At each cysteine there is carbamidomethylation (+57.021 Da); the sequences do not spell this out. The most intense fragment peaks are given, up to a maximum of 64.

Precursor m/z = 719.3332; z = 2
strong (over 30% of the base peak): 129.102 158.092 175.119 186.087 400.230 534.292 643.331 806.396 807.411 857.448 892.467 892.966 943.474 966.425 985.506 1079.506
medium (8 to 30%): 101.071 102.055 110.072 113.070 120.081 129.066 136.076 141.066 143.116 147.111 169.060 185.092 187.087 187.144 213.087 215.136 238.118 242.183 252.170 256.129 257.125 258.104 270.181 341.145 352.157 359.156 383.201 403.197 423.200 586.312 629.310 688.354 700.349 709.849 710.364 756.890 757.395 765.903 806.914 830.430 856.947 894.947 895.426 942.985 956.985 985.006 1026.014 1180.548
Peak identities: 175.119 y1 +R, 400.230 y3 +PQ, 586.312 y4 +W, 643.331 y5 +G, 806.396 y6 +Y, 966.425 y7 +C, 1079.506 y8 +L, 1180.548 y9 +T, 129.066 b2 +GA, 359.156 b4 +ET, 158.092 y1-NH3, 383.201 y3-NH3, 341.145 b4-H2O, 101.071 a2, 102.055 immonium E, 136.076 immonium Y
Leading candidate: GAETLCYGWPQR
Match probability: 0.99
Monoisotopic mass: 1436.6507 Da; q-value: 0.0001; Protein: Isoform 2 of PH and SEC7 domain-containing protein 1 (Psd, Q5DTT2-2); Neutral mass: 1436.652 Da; Order taken from the database: G1-A2, P10-Q11

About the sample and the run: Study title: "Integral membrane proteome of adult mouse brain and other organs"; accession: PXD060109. The biological source of the sample is Mus musculus. Sample details: genotype: wild type; material: forebrain; extract: integral membrane fraction (carbonate-extracted); time: adult. The sample was digested using trypsin.